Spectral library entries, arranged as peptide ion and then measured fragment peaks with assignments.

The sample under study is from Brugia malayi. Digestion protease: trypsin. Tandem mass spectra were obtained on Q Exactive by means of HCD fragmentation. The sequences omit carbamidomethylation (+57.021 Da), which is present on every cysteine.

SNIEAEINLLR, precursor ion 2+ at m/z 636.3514
102.055 : 0.046 [immonium E] / 110.071 : 0.130 / 115.050 : 0.139 / 116.070 : 0.038 / 120.080 : 0.105 /
129.011 : 0.022 / 129.102 : 0.116 / 130.065 : 0.044 / 136.075 : 0.077 / 141.102 : 0.023 /
155.080 : 0.049 / 157.060 : 0.141 / 167.044 : 0.046 / 173.091 : 0.043 [internal-EA-28] / 174.086 : 0.111 [a2] /
175.118 : 0.256 [y1] / 183.075 : 0.041 [internal-EA-18] / 183.112 : 0.042 / 184.071 : 0.026 [b2-18] / 185.054 : 0.149 [b2-17] /
194.551 : 0.024 / 200.138 : 0.097 [internal-NI-28] / 201.086 : 0.076 [internal-EA] / 202.081 : 1.000 [b2] / 215.137 : 0.086 [internal-IE-28] /
228.133 : 0.172 [internal-NI] / 242.149 : 0.023 / 243.133 : 0.119 [internal-IE] / 269.123 : 0.023 / 270.144 : 0.179 /
271.174 : 0.040 [y2-17] / 278.739 : 0.024 / 285.133 : 0.027 / 287.169 : 0.030 [a3] / 288.201 : 0.082 [y2] /
298.138 : 0.048 [b3-17] / 314.169 : 0.025 [internal-IEA] / 315.164 : 0.149 [b3] / 317.337 : 0.024 / 328.641 : 0.026 /
330.127 : 0.034 [internal-EAE] / 339.164 : 0.023 [internal-NIE-18] / 341.216 : 0.029 [internal-INL] / 356.143 : 0.025 / 357.175 : 0.034 [internal-NIE] /
401.285 : 0.043 [y3] / 427.991 : 0.023 / 428.210 : 0.024 [internal-NIEA] / 444.208 : 0.038 [b4] / 478.372 : 0.026 /
515.326 : 0.124 [y4] / 535.813 : 0.029 [y9^2] / 541.291 : 0.029 / 552.366 : 0.024 / 613.659 : 0.024 /
628.412 : 0.211 [y5] / 721.344 : 0.025 / 757.453 : 0.249 [y6] / 828.488 : 0.493 [y7] / 889.072 : 0.028 /
957.532 : 0.517 [y8] / 1070.611 : 0.105 [y9] / 1137.178 : 0.025 / 1186.807 : 0.025
Confidence: 99%

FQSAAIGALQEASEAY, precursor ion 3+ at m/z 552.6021
101.071 : 0.136 [immonium Q] / 102.055 : 0.161 [immonium E] / 103.054 : 0.056 / 110.071 : 0.067 / 119.049 : 0.138 /
120.080 : 0.925 [immonium F] / 123.044 : 0.170 / 129.065 : 0.061 [internal-GA] / 129.102 : 0.123 / 130.049 : 0.060 /
130.065 : 0.114 / 131.081 : 0.068 [internal-SA-28] / 136.070 : 0.051 / 136.075 : 1.000 [immonium Y] / 141.065 : 0.083 [internal-SA-18] /
147.044 : 0.092 / 147.112 : 0.076 / 157.133 : 0.063 [internal-AI-28] / 159.076 : 0.119 [internal-SA] / 159.091 : 0.090 /
165.054 : 0.627 / 165.101 : 0.169 / 169.096 : 0.059 / 171.112 : 0.049 [internal-IG] / 173.128 : 0.078 /
175.118 : 0.067 / 182.080 : 0.854 [y1] / 183.076 : 0.092 [internal-EA-18] / 183.112 : 0.063 / 185.128 : 0.054 [internal-AI] /
187.143 : 0.115 / 189.086 : 0.054 [internal-SE-28] / 195.075 : 0.049 / 197.128 : 0.083 / 199.070 : 0.132 [internal-SE-18] /
201.086 : 0.069 [internal-EA] / 201.123 : 0.052 / 207.112 : 0.068 / 217.081 : 0.109 [internal-SE] / 230.112 : 0.119 [internal-SAA] /
233.112 : 0.069 / 240.097 : 0.054 [internal-QE-18] / 241.081 : 0.090 / 242.149 : 0.193 [internal-LQ] / 244.165 : 0.077 /
252.096 : 0.066 / 253.117 : 0.135 [y2] / 258.107 : 0.112 [internal-QE] / 259.107 : 0.077 [b2-17] / 269.123 : 0.071 /
270.107 : 0.109 [internal-EAS-18] / 276.133 : 0.194 [b2] / 288.118 : 0.130 [internal-EAS] / 311.133 : 0.056 / 325.186 : 0.052 /
341.144 : 0.064 / 345.154 : 0.073 [b3-18] / 453.245 : 0.051 / 505.238 : 0.063 [b5] / 618.320 : 0.069 [b6] /
675.343 : 0.060 [b7] / 728.367 : 0.049 [b8-18] / 746.381 : 0.126 [b8] / 859.458 : 0.050 [b9]
Confidence: 99%

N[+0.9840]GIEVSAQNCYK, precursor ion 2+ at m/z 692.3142
101.071 : 0.118 [immonium Q] / 102.055 : 0.053 [immonium E] / 110.071 : 0.088 / 129.065 : 0.034 / 129.102 : 0.098 [y1-18] /
130.065 : 0.035 / 130.086 : 0.042 [y1-17] / 131.081 : 0.040 [internal-SA-28] / 132.076 : 0.037 / 133.042 : 0.043 [immonium C(cam)] /
136.075 : 0.121 [immonium Y] / 141.102 : 0.049 / 143.117 : 0.043 / 147.112 : 0.137 [y1] / 159.076 : 0.052 [internal-SA] /
173.055 : 0.101 [b2] / 183.112 : 0.150 / 200.102 : 0.040 [internal-AQ] / 201.122 : 0.101 [internal-EV-28] / 215.138 : 0.044 [internal-IE-28] /
226.081 : 0.038 / 226.118 : 0.039 / 227.102 : 0.035 / 229.117 : 0.031 [internal-EV] / 240.133 : 0.120 /
243.108 : 0.057 [internal-QN] / 243.132 : 0.132 [internal-IE] / 258.143 : 0.194 [a3] / 268.128 : 0.039 [b3-18] / 275.080 : 0.106 [internal-NC] /
286.138 : 0.486 [b3] / 292.164 : 0.048 [y2-18] / 296.105 : 0.049 / 298.138 : 0.043 / 310.175 : 0.134 [y2] /
348.966 : 0.031 / 372.690 : 0.032 / 373.115 : 0.044 / 386.110 : 0.038 / 397.171 : 0.044 [b4-18] /
415.181 : 0.356 [b4] / 470.205 : 0.216 [y3] / 484.243 : 0.033 / 486.007 : 0.049 / 486.254 : 0.042 [a5] /
504.198 : 0.041 / 504.698 : 0.091 / 514.248 : 0.099 [b5] / 519.705 : 0.123 / 561.207 : 0.048 /
584.247 : 0.218 [y4] / 601.282 : 0.033 [b6] / 619.265 : 0.033 / 662.256 : 0.086 / 695.278 : 0.040 [y5-17] /
712.305 : 0.163 [y5] / 743.367 : 0.032 / 766.311 : 0.036 [y6-17] / 783.340 : 0.244 [y6] / 801.394 : 0.048 /
870.373 : 1.000 [y7] / 969.441 : 0.325 [y8] / 1080.464 : 0.035 [y9-18] / 1098.483 : 0.305 [y9]
Confidence: 99%

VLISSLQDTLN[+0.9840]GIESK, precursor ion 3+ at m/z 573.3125
101.071 : 0.325 [immonium Q] / 102.055 : 0.094 [immonium E] / 110.071 : 0.162 / 120.080 : 0.406 / 129.065 : 0.117 /
129.102 : 0.557 [y1-18] / 130.065 : 0.102 / 130.086 : 0.280 [y1-17] / 136.075 : 0.248 / 143.117 : 0.264 [internal-GI-28] /
147.112 : 0.310 [y1] / 155.117 : 0.089 / 159.091 : 0.223 / 169.133 : 0.070 / 171.075 : 0.084 /
171.112 : 0.176 [internal-GI] / 173.128 : 0.304 [internal-IS-28] / 175.118 : 0.093 / 181.060 : 0.081 / 183.112 : 0.149 [internal-IS-18] /
185.164 : 1.000 [a2] / 187.143 : 0.201 [internal-TL-28] / 189.086 : 0.093 [internal-DT-28] / 199.070 : 0.147 [internal-DT-18] / 199.179 : 0.138 [internal-LI-28] /
201.122 : 0.285 [internal-IS] / 203.102 : 0.068 / 213.159 : 0.704 [b2] / 215.138 : 0.121 [internal-TL] / 216.132 : 0.121 [y2-18] /
217.081 : 0.141 [internal-DT] / 225.122 : 0.076 [internal-IE-18] / 227.065 : 0.086 / 227.174 : 0.082 [internal-LI] / 234.144 : 0.582 [y2] /
240.133 : 0.096 / 242.148 : 0.139 [internal-LQ] / 243.133 : 0.090 [internal-IE] / 244.092 : 0.135 [internal-QD] / 252.133 : 0.135 /
258.144 : 0.112 [y5-18^2] / 267.114 : 0.083 / 270.143 : 0.377 [internal-ISS-18] / 281.221 : 0.070 / 282.180 : 0.082 /
284.159 : 0.072 / 286.138 : 0.146 [internal-LN[+0.9840]G] / 288.154 : 0.091 [internal-ISS] / 326.242 : 0.070 [b3] / 327.128 : 0.076 /
345.175 : 0.369 [y3-18] / 363.186 : 0.094 [y3] / 369.211 : 0.130 / 387.221 : 0.068 / 476.269 : 0.088 [y4] /
482.294 : 0.092 [b5-18] / 500.304 : 0.084 [b5] / 533.291 : 0.253 [y5] / 648.316 : 0.897 [y6] / 761.399 : 0.288 [y7] /
851.390 : 0.084 / 862.443 : 0.090 [y8] / 939.506 : 0.070 [b9-18] / 977.473 : 0.146 [y9]
Confidence: 99%